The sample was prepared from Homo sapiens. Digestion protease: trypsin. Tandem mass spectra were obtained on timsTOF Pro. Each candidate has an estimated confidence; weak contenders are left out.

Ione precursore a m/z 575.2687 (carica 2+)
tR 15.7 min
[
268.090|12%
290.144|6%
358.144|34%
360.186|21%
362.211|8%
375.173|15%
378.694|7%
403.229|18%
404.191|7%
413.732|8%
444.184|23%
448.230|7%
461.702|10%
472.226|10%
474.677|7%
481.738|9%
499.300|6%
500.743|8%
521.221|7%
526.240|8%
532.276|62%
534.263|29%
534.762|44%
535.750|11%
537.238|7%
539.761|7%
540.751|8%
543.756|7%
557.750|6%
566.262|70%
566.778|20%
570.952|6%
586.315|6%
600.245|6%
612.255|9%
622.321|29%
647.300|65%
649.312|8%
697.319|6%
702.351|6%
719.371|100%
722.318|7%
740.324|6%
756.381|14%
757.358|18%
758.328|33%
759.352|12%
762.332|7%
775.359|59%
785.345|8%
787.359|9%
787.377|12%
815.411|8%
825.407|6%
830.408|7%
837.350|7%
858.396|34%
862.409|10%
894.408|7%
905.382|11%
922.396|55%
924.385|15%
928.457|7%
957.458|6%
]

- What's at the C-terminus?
  The residue is arginine (R).

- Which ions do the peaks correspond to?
  290.144 → y2+
403.229 → y3+
532.276 → y4+
647.300 → y5+
775.359 → y6+
922.396 → y7+
461.702 → y7++
375.173 → b3+
757.358 → y6-H2O+
758.328 → y6-NH3+
858.396 → y7-CH4SO+
905.382 → y7-NH3+
358.144 → b3-NH3+
600.245 → b5-H2O+
566.262 → precursor-H2O++

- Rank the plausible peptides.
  {"QVM(+15.99)QDELDR": "very strong, 99%"}

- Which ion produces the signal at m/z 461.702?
  m/z 461.702 is identified as y7++, representing the last 7 residues (MQDELDR), charge 2+.

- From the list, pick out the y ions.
  y2, y3, y4, y5, y6 and y7.